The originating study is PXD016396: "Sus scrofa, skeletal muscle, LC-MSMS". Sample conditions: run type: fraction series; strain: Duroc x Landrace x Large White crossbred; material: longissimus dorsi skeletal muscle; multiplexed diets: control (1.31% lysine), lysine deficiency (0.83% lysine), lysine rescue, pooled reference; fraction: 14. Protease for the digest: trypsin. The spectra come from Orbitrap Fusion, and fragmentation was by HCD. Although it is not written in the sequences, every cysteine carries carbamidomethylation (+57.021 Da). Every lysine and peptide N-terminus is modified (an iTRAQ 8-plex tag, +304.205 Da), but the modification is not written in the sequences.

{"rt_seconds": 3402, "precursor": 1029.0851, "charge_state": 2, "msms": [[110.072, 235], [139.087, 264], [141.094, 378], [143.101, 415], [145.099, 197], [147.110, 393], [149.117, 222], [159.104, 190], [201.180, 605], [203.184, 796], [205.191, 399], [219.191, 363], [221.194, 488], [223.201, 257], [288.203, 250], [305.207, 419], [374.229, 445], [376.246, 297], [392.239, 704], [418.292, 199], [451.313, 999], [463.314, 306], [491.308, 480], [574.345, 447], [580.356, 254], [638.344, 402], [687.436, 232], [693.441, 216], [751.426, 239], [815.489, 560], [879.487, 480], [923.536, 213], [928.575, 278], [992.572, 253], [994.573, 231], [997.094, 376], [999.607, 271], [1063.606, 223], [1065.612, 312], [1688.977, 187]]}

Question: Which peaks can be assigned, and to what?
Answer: 451.313 is y1, 392.239 is b1, 815.489 is b5-CH4SO, 491.308 is b2, 879.487 is b5, 574.345 is b3-CH4SO, 638.344 is b3, 997.094 is p-CH4SO^2+, 1065.612 is y7, 463.314 is a2, 928.575 is b6-CH4SO, 999.607 is b7-CH4SO, 580.356 is y2, 992.572 is b6, 751.426 is b4, 994.573 is y6, 1063.606 is b7, 693.441 is y3, 923.536 is y5

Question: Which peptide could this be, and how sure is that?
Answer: SVM[Oxidation]LQIAATELEK
Match confidence: 99%
Other contenders: n/a

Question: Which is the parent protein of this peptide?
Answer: Troponin I, cardiac muscle (TNNI2, Q4JH15), residues 20 to 32 (other genes whose proteins hold it: 4).

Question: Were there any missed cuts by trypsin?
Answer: Missed sites: 0.